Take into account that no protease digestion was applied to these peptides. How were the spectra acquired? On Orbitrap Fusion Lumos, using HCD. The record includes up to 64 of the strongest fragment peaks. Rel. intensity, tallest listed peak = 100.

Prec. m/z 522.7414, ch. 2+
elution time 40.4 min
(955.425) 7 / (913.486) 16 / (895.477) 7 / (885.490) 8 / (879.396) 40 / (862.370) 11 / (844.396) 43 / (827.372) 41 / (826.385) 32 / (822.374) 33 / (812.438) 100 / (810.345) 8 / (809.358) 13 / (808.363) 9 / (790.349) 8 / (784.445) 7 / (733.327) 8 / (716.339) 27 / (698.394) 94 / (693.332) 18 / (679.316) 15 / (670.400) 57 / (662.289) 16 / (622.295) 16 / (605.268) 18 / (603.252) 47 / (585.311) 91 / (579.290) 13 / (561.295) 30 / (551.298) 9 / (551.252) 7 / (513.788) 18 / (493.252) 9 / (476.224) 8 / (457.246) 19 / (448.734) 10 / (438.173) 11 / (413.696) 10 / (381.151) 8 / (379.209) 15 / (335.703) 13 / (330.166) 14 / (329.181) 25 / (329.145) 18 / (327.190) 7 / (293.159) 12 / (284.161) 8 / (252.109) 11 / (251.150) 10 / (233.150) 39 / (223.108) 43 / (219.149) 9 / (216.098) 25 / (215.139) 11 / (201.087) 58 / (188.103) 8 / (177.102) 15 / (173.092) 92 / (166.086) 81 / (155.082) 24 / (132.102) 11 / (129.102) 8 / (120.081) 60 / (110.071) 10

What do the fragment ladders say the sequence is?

The precursor at m/z 522.7414 with charge 2+ has a neutral mass of 1043.468 Da.

From a start of water plus a proton (19.018), the y ions read from the C-terminal end:
y1 166.086: +147.068 = F
y2 223.108: +57.022 = G
y 603.252: +380.144 = an open gap
y 716.339: +113.087 = L/I
y 844.396: +128.057 = Q
The whole peptide (MH+) lies 200.08 above the last y ion, matching a gap that could be A + E, or C + P

With a proton (1.007) as the starting point, the b ladder from the N-terminus reads:
b2 201.087: +200.080 = a gap that could be A + E, or C + P
b3 329.145: +128.058 = Q
b5 579.290: +250.145 = a gap that could be H + L/I
b6 693.332: +114.042 = N
b7 822.374: +129.042 = E
b8 879.396: +57.022 = G
Between the last b ion and the whole peptide (MH+ - H2O): 147.07 = F

b 579.290 plus y 603.252 differs from the neutral mass plus two protons by 137.06 = H

These steps get as far as <200.080>QLHNEGF, leaving the gaps open. Any L could be I.

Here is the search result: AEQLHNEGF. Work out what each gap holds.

Gap 200.080 -> AE (200.080)
Total: 1043.467 Da calculated, 1043.468 Da from the precursor.

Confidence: 99%
Explained peaks: 110.071 -> imm. H; 120.081 -> imm. F; 166.086 -> y1; 173.092 -> a2; 201.087 -> b2; 223.108 -> y2; 251.150 -> int LH; 252.109 -> int HN; 329.145 -> b3; 379.209 -> int QLH; 381.151 -> int HNE; 413.696 -> y7-18^2; 438.173 -> int HNEG; 493.252 -> int QLHN; 551.298 -> a5; 579.290 -> b5; 603.252 -> y5; 693.332 -> b6; 716.339 -> y6; 822.374 -> b7; 826.385 -> y7-18; 827.372 -> y7-17; 844.396 -> y7; 862.370 -> b8-17; 879.396 -> b8; 955.425 -> y8-18